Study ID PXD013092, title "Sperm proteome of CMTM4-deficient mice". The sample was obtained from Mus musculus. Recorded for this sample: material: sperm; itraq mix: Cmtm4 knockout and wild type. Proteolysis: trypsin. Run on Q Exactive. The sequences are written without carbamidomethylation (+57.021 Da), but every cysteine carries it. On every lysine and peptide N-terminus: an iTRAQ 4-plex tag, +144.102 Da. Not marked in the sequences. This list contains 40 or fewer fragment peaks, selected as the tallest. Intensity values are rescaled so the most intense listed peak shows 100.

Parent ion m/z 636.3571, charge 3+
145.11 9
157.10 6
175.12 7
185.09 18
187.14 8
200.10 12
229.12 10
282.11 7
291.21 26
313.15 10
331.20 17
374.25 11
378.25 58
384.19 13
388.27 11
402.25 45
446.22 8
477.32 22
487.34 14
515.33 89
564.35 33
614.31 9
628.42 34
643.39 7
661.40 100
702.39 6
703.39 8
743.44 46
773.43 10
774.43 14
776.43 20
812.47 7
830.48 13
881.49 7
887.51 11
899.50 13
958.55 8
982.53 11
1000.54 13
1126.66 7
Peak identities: 291.21 = y_1 +K | 378.25 = y_2 +S | 477.32 = y_3 +V | 564.35 = y_4 +S | 661.40 = y_5 +P | 331.20 = y_5++ | 776.43 = y_6 +D | 402.25 = b_3 +GSL | 515.33 = b_4 +L | 628.42 = b_5 +I | 743.44 = b_6 +D | 830.48 = b_7 +S | 643.39 = y_5-H2O | 812.47 = b_7-H2O | 899.50 = b_8-H2O | 1000.54 = b_9-H2O | 374.25 = a_3 | 487.34 = a_4 | 157.10 = int. PS-CO | 185.09 = int. PS | 229.12 = int. ID | 145.11 = tag ion
Possible peptides:
  GSLLIDSSTIDPSVSK (99%)
Modifications: only the fixed ones; Theoretical neutral mass: 1906.0503 Da; Precursor error: -0.4 ppm; Intensity explained: 78%; Bond coverage: 11 of 15; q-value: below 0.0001; Protein match: 3-hydroxyisobutyrate dehydrogenase, mitochondrial (Hibadh, Q99L13); Position in protein: 125-140; Taxon: Mus musculus; Precursor neutral mass: 1906.049 Da